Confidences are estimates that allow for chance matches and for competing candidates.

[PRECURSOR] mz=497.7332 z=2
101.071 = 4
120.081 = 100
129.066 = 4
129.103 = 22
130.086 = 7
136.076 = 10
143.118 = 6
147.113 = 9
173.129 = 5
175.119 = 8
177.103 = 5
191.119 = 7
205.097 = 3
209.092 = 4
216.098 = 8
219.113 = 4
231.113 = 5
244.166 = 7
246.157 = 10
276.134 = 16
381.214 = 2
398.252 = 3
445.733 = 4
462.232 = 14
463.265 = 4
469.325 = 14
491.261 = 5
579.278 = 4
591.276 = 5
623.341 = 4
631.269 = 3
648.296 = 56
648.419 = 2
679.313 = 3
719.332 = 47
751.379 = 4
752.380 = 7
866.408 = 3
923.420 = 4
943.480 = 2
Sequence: AGFAGESEAR 99%
PTMs: none
Elemental formula: C41H63N13O16
Calculated monoisotopic mass: 993.4516 Da
Error: +0.3 ppm
Bonds covered: 8 of 9
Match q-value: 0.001
Protein: Rubrerythrin (rbr, Q18A24)
Taxon: Clostridioides difficile
Observed mass: 993.452 Da
Residues the ladder does not order: S7-E8
Explained peaks:
- a2, 101.071
- immonium F, 120.081
- b2, 129.066
- y1, 175.119
- internal GF-CO, 177.103
- internal FA-CO, 191.119
- internal GF, 205.097
- internal FA, 219.113
- y2, 246.157
- b3, 276.134
- y4, 462.232
- y5, 591.276
- y6-NH3, 631.269
- y6, 648.296
- y7, 719.332
- y8, 866.408
- y9, 923.420

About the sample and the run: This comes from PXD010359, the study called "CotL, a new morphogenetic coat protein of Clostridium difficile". The sample analysed here came from Clostridioides difficile 630. Conditions of this sample: strain: 630; material: spores; extract: total spore proteins, urea 8 M. Proteolytic enzyme: trypsin. MS2 spectra: HCD, acquired on Q Exactive HF.